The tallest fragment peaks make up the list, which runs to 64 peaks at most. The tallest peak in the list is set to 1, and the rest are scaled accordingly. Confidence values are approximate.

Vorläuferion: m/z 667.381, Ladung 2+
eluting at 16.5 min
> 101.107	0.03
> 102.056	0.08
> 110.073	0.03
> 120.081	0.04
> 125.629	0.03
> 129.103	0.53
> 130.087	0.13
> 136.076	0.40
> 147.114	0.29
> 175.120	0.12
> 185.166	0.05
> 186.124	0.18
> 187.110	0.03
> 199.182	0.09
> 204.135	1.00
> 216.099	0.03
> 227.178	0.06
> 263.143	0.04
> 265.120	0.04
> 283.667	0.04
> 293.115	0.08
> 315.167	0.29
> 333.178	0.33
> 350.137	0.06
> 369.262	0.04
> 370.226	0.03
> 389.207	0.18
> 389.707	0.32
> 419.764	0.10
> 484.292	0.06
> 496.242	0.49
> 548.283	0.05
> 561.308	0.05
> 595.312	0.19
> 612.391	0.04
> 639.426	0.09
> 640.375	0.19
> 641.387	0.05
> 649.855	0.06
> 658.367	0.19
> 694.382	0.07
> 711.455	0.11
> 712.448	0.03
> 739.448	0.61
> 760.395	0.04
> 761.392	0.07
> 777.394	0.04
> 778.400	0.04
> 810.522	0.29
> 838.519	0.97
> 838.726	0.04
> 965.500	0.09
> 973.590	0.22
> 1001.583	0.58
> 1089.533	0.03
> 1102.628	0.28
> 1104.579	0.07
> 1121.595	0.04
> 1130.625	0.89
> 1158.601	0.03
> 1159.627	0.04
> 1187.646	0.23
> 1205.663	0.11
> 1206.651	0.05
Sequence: VIRDGVVVYEGK
Reliability: almost certain
Modifications: none | Elemental formula: C60H100N16O18 | Bond coverage: 9 of 11
Fragment matches:
ion	m/z
y2	204.135
b8	838.519
b10	1130.625
b7	739.448
b9	1001.583
y1-H2O	129.103
y4	496.242
imm. Y	136.076
y3	333.178
y3-H2O	315.167
a8	810.522
y1	147.114
a10	1102.628
b11	1187.646
a9	973.590
precursor-H2O^2	658.367
y5	595.312
b6	640.375
y2-H2O	186.124
y1-NH3	130.087
a7	711.455
b8^2	419.764
y9	965.500
int YE	293.115
imm. E	102.056
y6	694.382
y10-NH3	1104.579
b4	484.292
int YEG	350.137
a2	185.166
y10^2	561.308
int YE-CO	265.120
b3	369.262
y10	1121.595
y2-NH3	187.110
imm. K	101.107
b7^2	370.226

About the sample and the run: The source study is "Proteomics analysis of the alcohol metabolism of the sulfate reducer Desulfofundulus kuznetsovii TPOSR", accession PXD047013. The biological source of the sample is Desulfofundulus sp. TPOSR. Conditions of this sample: strain: TPOSR (DSM 110707); genome: GCF_011393055.1; material: cells; treatment: lactate (20 mM) as electron donor; time: mid-exponential phase. The sample was digested using trypsin. Acquisition: HCD on Orbitrap Exploris 480.